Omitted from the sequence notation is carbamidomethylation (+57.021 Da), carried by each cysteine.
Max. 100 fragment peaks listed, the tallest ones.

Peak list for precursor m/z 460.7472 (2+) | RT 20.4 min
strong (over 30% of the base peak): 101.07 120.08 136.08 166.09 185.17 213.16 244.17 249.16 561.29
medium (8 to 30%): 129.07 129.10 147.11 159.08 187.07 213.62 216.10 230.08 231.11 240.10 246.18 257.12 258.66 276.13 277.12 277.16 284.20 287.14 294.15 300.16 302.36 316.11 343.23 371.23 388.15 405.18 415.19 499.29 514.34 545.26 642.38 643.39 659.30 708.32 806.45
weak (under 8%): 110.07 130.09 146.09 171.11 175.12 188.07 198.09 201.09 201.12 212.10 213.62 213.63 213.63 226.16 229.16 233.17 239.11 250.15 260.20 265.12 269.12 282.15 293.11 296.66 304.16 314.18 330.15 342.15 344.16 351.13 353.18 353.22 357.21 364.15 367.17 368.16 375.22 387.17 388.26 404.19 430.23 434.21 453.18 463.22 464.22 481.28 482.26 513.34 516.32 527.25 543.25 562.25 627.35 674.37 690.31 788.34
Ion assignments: y1 +F at 166.09; y2 +Q at 294.15; b2 +IV at 213.16; b3 +A at 284.20; b4 +S at 371.23; b5 +Q at 499.29; b6 +Q at 627.35; y2-H2O at 276.13; y2-NH3 at 277.12; y3-H2O at 404.19; y3-NH3 at 405.18; b4-H2O at 353.22; b5-H2O at 481.28; b5-NH3 at 482.26; a2 at 185.17; a4 at 343.23; ASQ-H2O internal at 269.12; ASQ internal at 287.14; SQQ internal at 344.16; ASQQ internal at 415.19; Q immonium at 101.07; F immonium at 120.08
Suggested sequence: IVASQQQF
Confidence in the match: 0.99
Elemental formula: C41H65N11O13; Theoretical neutral mass: 919.4763 Da; Precursor mass error: +3.8 ppm; Share of listed intensity explained: 34%; Cleavages seen: 6 of 7; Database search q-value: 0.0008; Protein's organism: Legionella pneumophila; Measured neutral mass: 919.480 Da; Stretches of unproven order: I1-V2

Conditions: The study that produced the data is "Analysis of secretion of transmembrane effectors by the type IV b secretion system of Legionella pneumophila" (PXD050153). Taxon: Legionella pneumophila. The digestion used trypsin. Data were collected with HCD fragmentation on Q Exactive.